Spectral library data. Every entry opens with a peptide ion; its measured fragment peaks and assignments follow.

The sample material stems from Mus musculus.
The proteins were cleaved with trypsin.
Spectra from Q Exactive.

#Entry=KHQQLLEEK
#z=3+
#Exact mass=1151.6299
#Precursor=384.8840
100.112 / 23
101.072 / 34 (imm Q)
102.056 / 26 (imm E)
110.071 / 40 (imm H)
112.087 / 5
120.081 / 38
129.102 / 100 (y1-H2O)
130.086 / 36 (y1-NH3)
136.076 / 30
147.113 / 60 (y1)
159.076 / 7
175.119 / 20
197.614 / 18 (b3^2+)
199.180 / 27 (int. LL-CO)
206.127 / 12
226.118 / 14
227.176 / 12 (int. LL)
231.123 / 15
240.134 / 7
243.134 / 13 (int. LE)
249.137 / 21 (b2-NH3)
253.129 / 14 (b4-NH3^2+)
258.145 / 38 (y2-H2O)
261.642 / 14 (b4^2+)
266.162 / 12 (b2)
272.172 / 6
276.155 / 44 (y2)
283.142 / 6
287.161 / 27
295.673 / 32
304.187 / 32
309.672 / 11 (b5-NH3^2+)
318.185 / 12 (b5^2+)
328.203 / 7
360.730 / 12
376.233 / 13
379.541 / 5
387.187 / 54 (y3-H2O)
394.222 / 6 (b3)
405.197 / 25 (y3)
422.179 / 13
505.250 / 24 (b4-NH3)
518.285 / 65 (y4)
522.278 / 12 (b4)
525.294 / 25
542.318 / 11
618.329 / 5 (b5-NH3)
631.363 / 17 (y5)
635.362 / 7 (b5)
638.370 / 5
Posterior probability: 0.99

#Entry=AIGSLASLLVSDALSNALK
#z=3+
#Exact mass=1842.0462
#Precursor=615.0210
127.086 / 8
129.102 / 22 (y1-H2O)
130.086 / 9 (y1-NH3)
136.075 / 10
136.604 / 6
147.113 / 24 (y1)
155.082 / 8
157.134 / 100 (a2)
161.092 / 8
169.134 / 5
185.129 / 36 (b2)
185.164 / 7
187.652 / 6
201.124 / 9 (int. SL)
203.066 / 9 (int. SD)
209.103 / 30
240.135 / 7
261.653 / 5
273.119 / 9 (int. SNA)
274.105 / 7 (int. SDA)
284.122 / 6
288.201 / 6
325.150 / 5
329.181 / 6 (b4)
331.233 / 8 (y3)
492.293 / 28
511.289 / 13
532.309 / 47 (y5)
582.324 / 22 (b7-H2O)
606.368 / 11
624.373 / 22
642.380 / 10
645.394 / 29 (y6)
682.062 / 7
695.407 / 24 (b8-H2O)
713.421 / 10 (b8)
716.432 / 34 (y7)
719.750 / 8
808.493 / 7 (b9-H2O)
826.500 / 13 (b9)
831.454 / 41 (y8)
886.518 / 38 (y18^2+)
918.491 / 95 (y9)
1017.570 / 37 (y10)
1020.500 / 27
1091.550 / 12
1130.620 / 8
Posterior probability: 0.99

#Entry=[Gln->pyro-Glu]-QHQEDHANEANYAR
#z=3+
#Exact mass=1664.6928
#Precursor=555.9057
129.103 / 9
130.086 / 9
133.061 / 8
136.075 / 13 (imm Y)
147.113 / 8
175.119 / 27 (y1)
221.103 / 72 (a2)
249.098 / 100 (b2)
263.927 / 7
266.125 / 9 (int. HQ)
272.610 / 6
312.820 / 8
340.112 / 7
357.134 / 11
365.649 / 53
371.135 / 14 (b6-NH3^2+)
377.156 / 16 (b3)
379.643 / 53 (b6^2+)
409.218 / 9 (y3)
415.163 / 11 (b7^2+)
472.186 / 27 (b8^2+)
500.229 / 12
523.256 / 39 (y4)
537.207 / 12
544.551 / 9
546.788 / 11
550.232 / 59 (parent-NH3^3+)
572.236 / 7
580.755 / 14 (y10^2+)
594.299 / 54 (y5)
621.229 / 45 (b5)
629.246 / 10 (b11^2+)
645.280 / 28 (y11^2+)
657.319 / 8
691.800 / 11
700.798 / 29 (y12-NH3^2+)
709.305 / 16 (y12^2+)
723.338 / 41 (y6)
755.375 / 13
758.286 / 10 (b6)
837.384 / 59 (y7)
884.420 / 10
908.423 / 29 (y8)
1390.240 / 8
Posterior probability: 0.99